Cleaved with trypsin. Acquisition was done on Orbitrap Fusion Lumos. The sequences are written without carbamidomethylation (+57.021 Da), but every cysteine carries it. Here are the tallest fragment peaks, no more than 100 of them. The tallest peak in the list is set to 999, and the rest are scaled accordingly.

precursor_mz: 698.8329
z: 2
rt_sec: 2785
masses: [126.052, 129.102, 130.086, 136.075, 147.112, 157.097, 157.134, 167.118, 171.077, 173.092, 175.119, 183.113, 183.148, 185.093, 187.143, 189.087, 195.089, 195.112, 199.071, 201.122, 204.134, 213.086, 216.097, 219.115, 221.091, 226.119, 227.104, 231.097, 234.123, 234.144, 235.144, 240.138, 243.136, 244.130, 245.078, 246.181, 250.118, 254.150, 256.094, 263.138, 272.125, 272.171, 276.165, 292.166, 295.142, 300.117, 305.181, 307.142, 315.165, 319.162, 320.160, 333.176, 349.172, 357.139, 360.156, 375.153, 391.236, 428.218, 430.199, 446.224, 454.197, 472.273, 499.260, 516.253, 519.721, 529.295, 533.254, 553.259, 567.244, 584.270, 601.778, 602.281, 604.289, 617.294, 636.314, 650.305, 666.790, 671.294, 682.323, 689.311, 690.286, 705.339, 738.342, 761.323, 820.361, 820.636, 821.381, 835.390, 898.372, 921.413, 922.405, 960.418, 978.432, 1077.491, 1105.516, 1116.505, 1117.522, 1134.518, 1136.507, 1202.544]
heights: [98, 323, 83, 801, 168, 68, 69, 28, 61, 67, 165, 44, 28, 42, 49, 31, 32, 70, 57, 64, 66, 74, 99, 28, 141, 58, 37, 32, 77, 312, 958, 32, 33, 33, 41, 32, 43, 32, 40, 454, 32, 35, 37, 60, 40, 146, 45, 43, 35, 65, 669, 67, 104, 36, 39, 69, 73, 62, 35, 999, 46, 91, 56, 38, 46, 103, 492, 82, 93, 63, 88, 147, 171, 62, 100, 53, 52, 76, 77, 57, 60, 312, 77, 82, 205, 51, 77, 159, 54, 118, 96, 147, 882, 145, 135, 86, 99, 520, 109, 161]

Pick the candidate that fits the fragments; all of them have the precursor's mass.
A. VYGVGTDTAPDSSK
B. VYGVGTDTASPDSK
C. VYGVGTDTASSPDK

Answer: B

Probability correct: 99%
Peaks accounted for:
  147.112 y1
  234.144 y2
  349.172 y3
  446.224 y4
  533.254 y5
  604.289 y6
  705.339 y7
  820.361 y8
  921.413 y9
  978.432 y10
  1077.491 y11
  1134.518 y12
  263.138 b2
  320.160 b3
  129.102 y1-H2O
  130.086 y1-NH3
  428.218 y4-H2O
  960.418 y10-H2O
  1116.505 y12-H2O
  235.144 a2
  292.166 a3
  157.097 int. GV
  173.092 int. TA
  185.093 int. SP
  213.086 int. PD
  221.091 int. YG
  300.117 int. SPD
  315.165 int. GVGT
  375.153 int. GTDT
  136.075 imm Y